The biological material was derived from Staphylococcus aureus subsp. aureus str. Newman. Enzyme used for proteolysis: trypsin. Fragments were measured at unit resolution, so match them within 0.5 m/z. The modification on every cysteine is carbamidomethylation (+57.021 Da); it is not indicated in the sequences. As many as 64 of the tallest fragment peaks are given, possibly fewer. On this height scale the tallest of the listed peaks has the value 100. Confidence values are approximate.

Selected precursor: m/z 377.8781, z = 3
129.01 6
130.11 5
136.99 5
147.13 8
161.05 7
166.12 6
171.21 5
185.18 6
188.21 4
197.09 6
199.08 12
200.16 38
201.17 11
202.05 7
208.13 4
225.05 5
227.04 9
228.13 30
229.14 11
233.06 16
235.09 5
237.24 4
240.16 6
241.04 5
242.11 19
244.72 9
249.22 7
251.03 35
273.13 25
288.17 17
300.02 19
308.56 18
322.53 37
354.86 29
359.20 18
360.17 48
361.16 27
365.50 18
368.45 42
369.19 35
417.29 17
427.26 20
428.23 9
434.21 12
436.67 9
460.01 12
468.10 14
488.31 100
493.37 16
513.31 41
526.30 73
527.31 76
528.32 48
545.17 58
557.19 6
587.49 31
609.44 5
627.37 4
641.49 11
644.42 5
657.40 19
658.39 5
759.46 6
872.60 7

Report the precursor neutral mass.
With 1.00728 as the proton mass, (m/z − 1.00728) × 3 = 1130.612 Da.

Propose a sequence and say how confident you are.
1. RMEQVDLIK (confidence 0.99)

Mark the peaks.
ion	m/z
y1	147.13
y4++	244.72
b4++	273.13
b2	288.17
b5++	322.53
b3	417.29
b7++	436.67
y4 or y8++	488.31
b8++	493.37
b4	545.17
y5	587.49
b5-NH3	627.37
b5	644.42
b6	759.46
b7	872.60

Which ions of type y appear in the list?
y1, y4 and y5.

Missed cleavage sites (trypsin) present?
1, located after R1.